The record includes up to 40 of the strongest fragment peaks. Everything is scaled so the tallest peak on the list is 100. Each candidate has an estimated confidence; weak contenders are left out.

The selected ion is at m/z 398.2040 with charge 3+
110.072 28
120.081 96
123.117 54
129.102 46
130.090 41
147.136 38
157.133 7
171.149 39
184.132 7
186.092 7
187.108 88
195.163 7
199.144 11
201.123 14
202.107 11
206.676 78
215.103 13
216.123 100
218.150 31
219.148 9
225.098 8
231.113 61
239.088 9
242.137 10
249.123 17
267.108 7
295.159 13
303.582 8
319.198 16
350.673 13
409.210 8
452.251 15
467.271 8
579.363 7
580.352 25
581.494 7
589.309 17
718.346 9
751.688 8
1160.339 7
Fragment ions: [(218.150, "y2"), (452.251, "y4"), (589.309, "y5"), (295.159, "y5²⁺"), (718.346, "y6"), (409.210, "y7²⁺"), (129.102, "y1-H2O"), (201.123, "y2-NH3"), (350.673, "y6-H2O²⁺"), (249.123, "a2"), (110.072, "immonium H"), (120.081, "immonium F")]
First choice: EFVVEHSFAK, 99%
Monoisotopic mass: 1191.5924 Da; Explained intensity: 31%; Cleavages seen: 5 of 9; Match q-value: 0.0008; Protein match: Sulfhydrogenase 1 subunit alpha (hydA, E7FI44); Species: Pyrococcus furiosus; Observed mass: 1191.590 Da; Stretches of unproven order: E1-V3, S7-F8, A9-K10

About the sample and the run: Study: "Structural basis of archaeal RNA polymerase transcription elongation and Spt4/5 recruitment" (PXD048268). Species sampled: Pyrococcus furiosus. Structure-function study of archaeal RNA polymerase and Spt4/5 in Pyrococcus furiosus. Affinity purification-mass spectrometry compared His-tagged RNA polymerase (rpoD-tagged strain) pulldowns with a His-tag-only control strain to identify interacting proteins, four replicates each. Conditions of this sample: material: His-tag affinity eluate from cell lysate; genotype: His-tagged rpoD (RNA polymerase subunit D); treatment: pulldown bait: His-tagged RNA polymerase; time: 12 hours growth; medium: half-strength SME with yeast extract, peptone, pyruvate; setting: 95 °C, anaerobic. The peptides result from digestion with trypsin. The peptides were measured on Q Exactive HF.